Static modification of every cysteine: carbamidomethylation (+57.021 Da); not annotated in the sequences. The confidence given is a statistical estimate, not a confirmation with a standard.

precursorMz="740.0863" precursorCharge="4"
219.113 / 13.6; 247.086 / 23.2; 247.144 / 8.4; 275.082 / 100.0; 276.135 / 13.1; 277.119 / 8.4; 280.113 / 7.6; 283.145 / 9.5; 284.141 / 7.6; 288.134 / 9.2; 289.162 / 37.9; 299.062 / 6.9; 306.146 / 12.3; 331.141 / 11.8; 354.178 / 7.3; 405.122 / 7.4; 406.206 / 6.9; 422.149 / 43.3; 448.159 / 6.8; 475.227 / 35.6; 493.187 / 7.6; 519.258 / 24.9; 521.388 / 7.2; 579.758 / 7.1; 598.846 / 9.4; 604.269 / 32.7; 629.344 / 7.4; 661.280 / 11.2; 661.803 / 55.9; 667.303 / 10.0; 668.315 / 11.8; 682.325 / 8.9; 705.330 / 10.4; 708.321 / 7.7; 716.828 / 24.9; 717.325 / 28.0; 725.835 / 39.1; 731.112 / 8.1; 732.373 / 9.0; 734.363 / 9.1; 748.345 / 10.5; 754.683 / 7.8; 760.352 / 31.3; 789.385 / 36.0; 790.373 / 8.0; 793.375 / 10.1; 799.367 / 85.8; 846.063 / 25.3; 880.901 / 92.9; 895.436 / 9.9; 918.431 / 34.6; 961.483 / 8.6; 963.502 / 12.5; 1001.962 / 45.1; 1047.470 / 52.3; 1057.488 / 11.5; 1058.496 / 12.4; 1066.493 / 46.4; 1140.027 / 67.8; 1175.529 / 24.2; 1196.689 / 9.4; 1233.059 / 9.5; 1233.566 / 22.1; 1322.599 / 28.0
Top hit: NCFASVFEK[+114.0429]YFQFQEEGKEGENR (confidence 99%)
Chemical formula: C130H185N35O43S | Calculated monoisotopic mass: 2956.3086 Da | Precursor mass error: +2.5 ppm | Precursor neutral mass: 2956.316 Da
Peak assignments: {"b2": 275.082, "y14^2": 880.901, "y13^2": 799.367, "y17^2": 1140.027, "y11^2": 661.803, "y9": 1047.470, "y16^2": 1066.493, "y15^2": 1001.962, "b3": 422.149, "y12^2": 725.835, "y2": 289.162, "y7": 789.385, "y4": 475.227, "y8": 918.431, "y5": 604.269, "y17^3": 760.352, "y12-NH3^2": 717.325, "y11": 1322.599, "y20^3": 846.063, "int. FEK[+114.0429]": 519.258, "y12-H2O^2": 716.828, "y10": 1175.529, "a2": 247.086, "int. FA": 219.113, "int. FQ": 276.135, "int. FAS": 306.146, "y15^3": 668.315, "y16-H2O^2": 1057.488, "b6-H2O": 661.280, "y18^3": 793.375, "int. FAS-H2O": 288.134, "int. FEK[+114.0429]Y": 682.325, "int. FE": 277.119, "int. VF": 247.144, "b4": 493.187, "b3-NH3": 405.122, "y10-NH3^2": 579.758, "int. K[+114.0429]Y": 406.206}

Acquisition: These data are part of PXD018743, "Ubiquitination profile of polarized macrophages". Taxon: Mus musculus. Recorded for this sample: material: macrophages; treatment: interleukin-4; extract: K-ε-GG ubiquitin remnant peptide enrichment. Enzymatic digestion was performed using trypsin. Mass spectrometer Q Exactive, fragmentation HCD.